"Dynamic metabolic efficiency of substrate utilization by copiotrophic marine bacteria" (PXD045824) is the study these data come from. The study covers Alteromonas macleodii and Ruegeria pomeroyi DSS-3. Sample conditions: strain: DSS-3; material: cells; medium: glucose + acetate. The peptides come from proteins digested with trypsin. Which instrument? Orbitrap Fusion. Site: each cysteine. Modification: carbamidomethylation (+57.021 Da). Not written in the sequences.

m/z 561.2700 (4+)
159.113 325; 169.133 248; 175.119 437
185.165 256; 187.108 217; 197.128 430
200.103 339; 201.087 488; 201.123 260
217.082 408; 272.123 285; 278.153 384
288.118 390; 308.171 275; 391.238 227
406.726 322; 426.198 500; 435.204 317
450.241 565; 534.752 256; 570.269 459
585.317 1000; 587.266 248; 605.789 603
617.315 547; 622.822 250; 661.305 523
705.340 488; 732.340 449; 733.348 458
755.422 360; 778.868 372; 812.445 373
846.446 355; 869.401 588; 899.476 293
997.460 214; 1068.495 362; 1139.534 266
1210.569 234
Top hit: VSEAAEVFAQAAAQHDSHAFR
Match probability: 99%
Modifications: none
Molecular formula: C97H144N30O32
Calculated monoisotopic mass: 2241.0563 Da
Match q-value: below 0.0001
Measured neutral mass: 2241.051 Da
Stretches of unproven order: V1-S2, E3-E6, A9-Q10, S17-F20
Peak annotations:
- y11²⁺, 605.789
- y7, 869.401
- y5, 617.315
- y12-NH3²⁺, 661.305
- y7-H2O²⁺, 426.198
- internal EA, 201.087
- y13²⁺, 705.340
- y10²⁺, 570.269
- y6, 732.340
- y1, 175.119
- internal SE, 217.082
- internal SEA, 288.118
- y14²⁺, 778.868
- y9, 1068.495
- internal AQ, 200.103
- a2, 159.113
- y7²⁺, 435.204
- internal EAA, 272.123
- y10, 1139.534
- y9²⁺, 534.752
- b6, 587.266
- y11, 1210.569
- b2, 187.108
- y8, 997.460